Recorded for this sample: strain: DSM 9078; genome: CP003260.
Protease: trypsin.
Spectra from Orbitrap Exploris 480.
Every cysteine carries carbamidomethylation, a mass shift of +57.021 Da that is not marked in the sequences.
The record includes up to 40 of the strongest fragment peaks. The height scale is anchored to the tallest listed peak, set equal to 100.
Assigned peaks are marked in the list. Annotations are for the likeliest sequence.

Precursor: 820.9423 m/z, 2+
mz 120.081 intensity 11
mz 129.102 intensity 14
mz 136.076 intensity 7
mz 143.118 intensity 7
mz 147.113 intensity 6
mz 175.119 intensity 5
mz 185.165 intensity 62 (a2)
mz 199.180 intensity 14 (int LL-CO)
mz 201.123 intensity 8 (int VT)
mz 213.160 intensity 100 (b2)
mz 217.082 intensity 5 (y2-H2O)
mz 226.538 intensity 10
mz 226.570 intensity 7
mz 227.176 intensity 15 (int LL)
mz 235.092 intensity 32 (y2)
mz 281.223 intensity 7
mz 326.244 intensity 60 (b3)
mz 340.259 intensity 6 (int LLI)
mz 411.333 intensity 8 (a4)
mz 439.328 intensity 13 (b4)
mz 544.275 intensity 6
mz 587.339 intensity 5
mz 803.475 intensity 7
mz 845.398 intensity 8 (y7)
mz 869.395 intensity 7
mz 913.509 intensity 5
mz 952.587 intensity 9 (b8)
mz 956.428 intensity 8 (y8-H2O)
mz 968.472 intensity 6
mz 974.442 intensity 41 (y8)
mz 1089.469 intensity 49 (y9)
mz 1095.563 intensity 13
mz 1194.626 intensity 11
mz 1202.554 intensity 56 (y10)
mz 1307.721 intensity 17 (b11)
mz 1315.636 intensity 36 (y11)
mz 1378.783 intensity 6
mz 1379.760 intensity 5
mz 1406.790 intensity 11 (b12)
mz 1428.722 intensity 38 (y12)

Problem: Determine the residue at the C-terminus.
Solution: The residue is aspartate (D).

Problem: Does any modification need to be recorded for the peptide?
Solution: No.

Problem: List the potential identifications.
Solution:
- IVLLIDERPEEVTD (confidence 99%)

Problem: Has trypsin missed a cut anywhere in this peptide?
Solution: Zero.

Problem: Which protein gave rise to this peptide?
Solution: Transcription termination factor Rho (rho, H9UBJ4), residues 205 to 218.

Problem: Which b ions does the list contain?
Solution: b2, b3, b4, b8, b11 and b12.